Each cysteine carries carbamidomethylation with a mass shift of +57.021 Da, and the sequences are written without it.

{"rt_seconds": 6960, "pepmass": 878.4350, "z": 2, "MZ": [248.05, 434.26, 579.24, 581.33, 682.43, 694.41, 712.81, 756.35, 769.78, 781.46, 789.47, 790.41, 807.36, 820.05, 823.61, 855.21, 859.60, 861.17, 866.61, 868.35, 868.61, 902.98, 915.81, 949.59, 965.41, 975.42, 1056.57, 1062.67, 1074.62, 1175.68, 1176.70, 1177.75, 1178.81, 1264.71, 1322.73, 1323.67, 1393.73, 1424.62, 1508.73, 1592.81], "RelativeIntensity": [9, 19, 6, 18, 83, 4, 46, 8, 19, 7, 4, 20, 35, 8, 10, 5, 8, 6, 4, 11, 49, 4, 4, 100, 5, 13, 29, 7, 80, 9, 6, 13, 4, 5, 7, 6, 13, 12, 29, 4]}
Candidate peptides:
#1 AFICSGGNPAVTFADTK (confidence 0.99)
Theoretical neutral mass: 1754.8298 Da
Error: +14.6 ppm
Backbone bonds with an ion: 11 of 16
Precursor neutral mass: 1754.855 Da
Order not shown by the fragments: A1-F2, G6-N8, P9-A10, T16-K17
Peak assignments: y9 at 949.59, y6 at 682.43, b11 at 1074.62, y14(2+) at 712.81, b8 at 807.36, b15 at 1508.73, b11-H2O at 1056.57, b8-NH3 at 790.41, y15(2+) at 769.78, y4 at 434.26, y5 at 581.33, b10 at 975.42, b14 at 1393.73, y12 at 1177.75, y14 at 1424.62, y2 at 248.05, b12 at 1175.68, y7 at 781.46, b13 at 1322.73, b5 at 579.24, b12+i at 1176.70, b13+i at 1323.67, y13 at 1264.71, b8-H2O at 789.47, b16-NH3 at 1592.81, y12+i at 1178.81

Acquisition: The sample material stems from Desulfosarcina variabilis str. Montpellier. Experimental condition: strain: 3be13; material: cell pellet. Peptides were generated by digestion with trypsin. Acquired on Bruker Daltonics amaZon series. Fragment tolerance: 0.5 m/z.